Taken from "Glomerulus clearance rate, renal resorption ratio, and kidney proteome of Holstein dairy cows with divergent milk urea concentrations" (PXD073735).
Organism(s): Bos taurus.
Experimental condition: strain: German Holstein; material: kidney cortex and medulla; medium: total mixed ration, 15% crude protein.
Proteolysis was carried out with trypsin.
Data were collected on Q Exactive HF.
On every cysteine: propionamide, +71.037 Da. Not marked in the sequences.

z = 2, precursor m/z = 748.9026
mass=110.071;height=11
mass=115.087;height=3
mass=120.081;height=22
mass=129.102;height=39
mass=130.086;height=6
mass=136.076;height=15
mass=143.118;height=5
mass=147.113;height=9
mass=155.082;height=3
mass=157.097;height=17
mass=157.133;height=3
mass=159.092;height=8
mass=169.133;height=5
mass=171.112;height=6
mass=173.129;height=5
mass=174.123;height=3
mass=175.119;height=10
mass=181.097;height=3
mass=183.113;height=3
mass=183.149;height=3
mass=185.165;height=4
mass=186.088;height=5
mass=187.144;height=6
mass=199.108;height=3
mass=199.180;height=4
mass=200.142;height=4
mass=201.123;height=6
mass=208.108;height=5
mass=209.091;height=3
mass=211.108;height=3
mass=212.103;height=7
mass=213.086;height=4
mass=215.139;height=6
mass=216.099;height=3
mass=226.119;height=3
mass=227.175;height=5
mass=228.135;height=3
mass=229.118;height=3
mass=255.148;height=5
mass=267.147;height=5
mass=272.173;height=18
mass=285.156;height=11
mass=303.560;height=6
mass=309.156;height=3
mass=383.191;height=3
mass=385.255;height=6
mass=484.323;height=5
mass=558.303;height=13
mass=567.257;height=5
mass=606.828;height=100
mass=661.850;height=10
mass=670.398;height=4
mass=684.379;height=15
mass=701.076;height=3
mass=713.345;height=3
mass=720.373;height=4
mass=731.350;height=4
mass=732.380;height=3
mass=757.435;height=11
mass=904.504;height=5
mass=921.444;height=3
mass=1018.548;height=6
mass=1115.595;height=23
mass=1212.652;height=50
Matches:
#1 GVQPPNFSWVLPR (0.99)
Modified residues: none | Calculated mass: 1495.7936 Da | Mass error: -2.0 ppm | Intensity explained: 67% | Backbone bonds with an ion: 11 of 12 | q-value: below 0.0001 | Protein match: Dual specificity protein phosphatase 23 (DUSP23, A3KN00) | Precursor neutral mass: 1495.791 Da | Order taken from the database: G1-V2
Annotated peaks:
175.119 → y1
272.173 → y2
385.255 → y3
484.323 → y4
670.398 → y5
757.435 → y6
904.504 → y7
1018.548 → y8
1115.595 → y9
558.303 → y9²⁺
1212.652 → y10
606.828 → y10²⁺
157.097 → b2
285.156 → b3
255.148 → y2-NH3
661.850 → y11-H2O²⁺
267.147 → b3-H2O
129.102 → a2
212.103 → internal-PN
226.119 → internal-QP
228.135 → internal-VQ
309.156 → internal-PPN
731.350 → internal-PNFSWV
120.081 → immonium F
159.092 → immonium W